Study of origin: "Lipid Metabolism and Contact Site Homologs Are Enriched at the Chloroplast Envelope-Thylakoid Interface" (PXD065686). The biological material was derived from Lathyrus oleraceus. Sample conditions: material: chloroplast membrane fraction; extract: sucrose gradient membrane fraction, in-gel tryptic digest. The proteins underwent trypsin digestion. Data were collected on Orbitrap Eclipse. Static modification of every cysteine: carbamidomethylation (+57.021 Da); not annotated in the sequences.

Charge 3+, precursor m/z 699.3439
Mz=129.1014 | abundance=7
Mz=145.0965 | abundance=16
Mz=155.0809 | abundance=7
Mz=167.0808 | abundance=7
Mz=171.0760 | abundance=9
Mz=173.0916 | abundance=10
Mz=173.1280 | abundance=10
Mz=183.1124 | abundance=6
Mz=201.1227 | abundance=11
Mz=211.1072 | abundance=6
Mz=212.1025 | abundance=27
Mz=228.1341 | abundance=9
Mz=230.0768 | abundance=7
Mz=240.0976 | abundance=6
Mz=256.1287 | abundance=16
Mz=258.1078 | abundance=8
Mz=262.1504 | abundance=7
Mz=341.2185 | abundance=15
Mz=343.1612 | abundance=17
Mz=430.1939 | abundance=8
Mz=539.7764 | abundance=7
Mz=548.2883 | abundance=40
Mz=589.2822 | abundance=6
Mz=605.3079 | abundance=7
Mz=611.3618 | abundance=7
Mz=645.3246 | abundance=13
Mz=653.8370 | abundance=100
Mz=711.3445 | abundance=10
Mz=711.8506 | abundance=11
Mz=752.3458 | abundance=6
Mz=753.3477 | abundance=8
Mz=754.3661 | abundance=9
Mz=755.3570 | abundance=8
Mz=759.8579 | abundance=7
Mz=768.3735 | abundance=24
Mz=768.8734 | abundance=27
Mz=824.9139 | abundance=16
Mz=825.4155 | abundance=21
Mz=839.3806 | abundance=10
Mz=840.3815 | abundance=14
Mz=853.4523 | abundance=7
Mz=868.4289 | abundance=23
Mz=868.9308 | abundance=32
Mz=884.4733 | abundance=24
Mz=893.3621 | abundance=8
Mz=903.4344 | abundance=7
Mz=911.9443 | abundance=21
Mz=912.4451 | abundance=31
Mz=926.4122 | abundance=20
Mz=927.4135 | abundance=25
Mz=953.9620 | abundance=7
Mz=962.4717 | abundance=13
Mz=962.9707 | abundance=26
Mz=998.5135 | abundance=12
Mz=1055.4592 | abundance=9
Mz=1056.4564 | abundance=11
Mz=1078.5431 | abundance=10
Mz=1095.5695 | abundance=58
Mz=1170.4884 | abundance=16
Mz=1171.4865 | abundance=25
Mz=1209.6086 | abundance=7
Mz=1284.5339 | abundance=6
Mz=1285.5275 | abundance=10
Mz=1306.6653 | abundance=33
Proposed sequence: ATTSSLNDPNPNWSNRPPK
Conf.: very high
Mods: none; Chemical formula: C89H138N28O31; Theoretical neutral mass: 2095.0083 Da; Cleavages seen: 13 of 18; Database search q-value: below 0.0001; From protein: MORF/ORRM1/DAG-like MORF domain-containing protein (KIW84_056708, A0A9D4X185); Location: 71-89; Measured neutral mass: 2095.010 Da; Residues whose order the peaks leave open: A1-T2, W13-S14, N15-R16, P17-K19
Peak labels: {"y1-H2O": 129.1014, "a2": 145.0965, "b2-H2O": 155.0809, "b2": 173.0916, "internal SL-CO": 173.1280, "internal SL-H2O": 183.1124, "internal SL": 201.1227, "internal PN": 212.1025, "internal LN": 228.1341, "internal ND": 230.0768, "b3-H2O": 256.1287, "y3": 341.2185, "b4-H2O": 343.1612, "b5-H2O": 430.1939, "y9-NH3 2+": 539.7764, "y9 2+": 548.2883, "y10 2+": 605.3079, "y5": 611.3618, "y11-NH3 2+": 645.3246, "y11 2+": 653.8370, "y12 2+": 711.3445, "y12 2+ isotope": 711.8506, "internal PNWSNR": 755.3570, "y13-NH3 2+": 759.8579, "y13 2+": 768.3735, "y13 2+ isotope": 768.8734, "y14 2+": 824.9139, "y14 2+ isotope": 825.4155, "y15 2+": 868.4289, "y15 2+ isotope": 868.9308, "y7": 884.4733, "y16-NH3 2+": 903.4344, "y16 2+": 911.9443, "y16 2+ isotope": 912.4451, "y17-NH3 2+": 953.9620, "y17 2+": 962.4717, "y17 2+ isotope": 962.9707, "y8": 998.5135, "y9-NH3": 1078.5431, "y9": 1095.5695, "y10": 1209.6086, "y11": 1306.6653}